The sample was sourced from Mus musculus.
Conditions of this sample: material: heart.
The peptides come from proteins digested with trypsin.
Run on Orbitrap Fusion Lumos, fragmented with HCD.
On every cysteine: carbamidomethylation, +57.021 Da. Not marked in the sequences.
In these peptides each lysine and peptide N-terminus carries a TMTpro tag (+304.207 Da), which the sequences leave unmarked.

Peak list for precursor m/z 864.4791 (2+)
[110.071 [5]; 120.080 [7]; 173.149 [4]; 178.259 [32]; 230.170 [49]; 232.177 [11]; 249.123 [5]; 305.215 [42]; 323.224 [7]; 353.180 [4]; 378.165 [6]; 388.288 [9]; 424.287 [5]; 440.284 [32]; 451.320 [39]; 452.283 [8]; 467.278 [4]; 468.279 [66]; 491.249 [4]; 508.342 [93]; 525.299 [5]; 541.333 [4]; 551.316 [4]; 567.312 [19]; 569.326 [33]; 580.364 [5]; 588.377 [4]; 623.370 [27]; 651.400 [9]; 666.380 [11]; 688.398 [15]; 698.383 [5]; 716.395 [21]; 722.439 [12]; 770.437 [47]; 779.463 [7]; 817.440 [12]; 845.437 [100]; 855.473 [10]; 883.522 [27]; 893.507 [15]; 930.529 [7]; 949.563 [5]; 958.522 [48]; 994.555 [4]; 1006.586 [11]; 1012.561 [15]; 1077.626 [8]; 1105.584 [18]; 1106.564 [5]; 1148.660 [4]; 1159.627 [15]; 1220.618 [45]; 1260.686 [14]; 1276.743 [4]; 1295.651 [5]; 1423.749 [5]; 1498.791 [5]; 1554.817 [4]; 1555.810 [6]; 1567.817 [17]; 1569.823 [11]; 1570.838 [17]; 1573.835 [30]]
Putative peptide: YTFEIFDGK
Posterior probability: 99%
Other possibilities: -
Modifications: only the fixed ones; Share of listed intensity explained: 68%; Backbone bonds with an ion: 8 of 8; Organism: Mus musculus; Neutral mass: 1726.944 Da
Fragment ions:
451.320: y1+
508.342: y2+
623.370: y3+
770.437: y4+
883.522: y5+
1012.561: y6+
1159.627: y7+
1260.686: y8+
468.279: b1+
569.326: b2+
716.395: b3+
845.437: b4+
958.522: b5+
1105.584: b6+
1220.618: b7+
994.555: y6-H2O+
551.316: b2-H2O+
698.383: b3-H2O+
440.284: a1+
541.333: a2+
688.398: a3+
817.440: a4+
930.529: a5+
855.473: p-H2O++
249.123: TF internal
378.165: TFE internal
491.249: TFEI internal
120.080: immonium F
305.215: whole tag